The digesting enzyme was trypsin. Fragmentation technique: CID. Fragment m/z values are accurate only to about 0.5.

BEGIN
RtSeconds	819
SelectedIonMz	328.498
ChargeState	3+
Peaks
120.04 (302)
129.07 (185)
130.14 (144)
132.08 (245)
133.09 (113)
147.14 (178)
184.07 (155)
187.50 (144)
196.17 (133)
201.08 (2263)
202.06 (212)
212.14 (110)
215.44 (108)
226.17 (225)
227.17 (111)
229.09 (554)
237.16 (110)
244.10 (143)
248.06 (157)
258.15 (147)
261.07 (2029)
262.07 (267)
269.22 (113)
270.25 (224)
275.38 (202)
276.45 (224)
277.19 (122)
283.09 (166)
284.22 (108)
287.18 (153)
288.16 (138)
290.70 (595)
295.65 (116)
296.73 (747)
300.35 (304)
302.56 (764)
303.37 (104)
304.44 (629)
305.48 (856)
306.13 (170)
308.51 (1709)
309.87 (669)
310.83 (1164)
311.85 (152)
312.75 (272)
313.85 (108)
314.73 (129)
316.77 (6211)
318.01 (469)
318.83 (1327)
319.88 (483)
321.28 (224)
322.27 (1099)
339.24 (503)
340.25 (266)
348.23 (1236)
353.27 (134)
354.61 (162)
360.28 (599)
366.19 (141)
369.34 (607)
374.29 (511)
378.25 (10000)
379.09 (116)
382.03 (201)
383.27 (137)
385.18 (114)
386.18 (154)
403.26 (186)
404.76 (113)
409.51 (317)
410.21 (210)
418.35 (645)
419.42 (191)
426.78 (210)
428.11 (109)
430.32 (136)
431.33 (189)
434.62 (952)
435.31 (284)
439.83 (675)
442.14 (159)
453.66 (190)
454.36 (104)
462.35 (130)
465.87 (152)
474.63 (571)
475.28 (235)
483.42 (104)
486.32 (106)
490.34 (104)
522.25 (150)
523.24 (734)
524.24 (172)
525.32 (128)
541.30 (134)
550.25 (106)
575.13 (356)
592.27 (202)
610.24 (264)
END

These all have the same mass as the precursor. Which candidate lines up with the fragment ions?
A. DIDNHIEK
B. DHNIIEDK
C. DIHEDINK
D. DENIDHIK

The answer is DIHEDINK, option C. The b and y ion matches total 7 for A, 8 for B, 14 for C and 5 for D.

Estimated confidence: 0.99
Labelled peaks: a2+ 201.08, b2+ 229.09, y2+ 261.07, b5++ 305.48, b3-H2O+ 348.23, y3+ 374.29, y6++ 378.25, y7++ 434.62, b5+ 610.24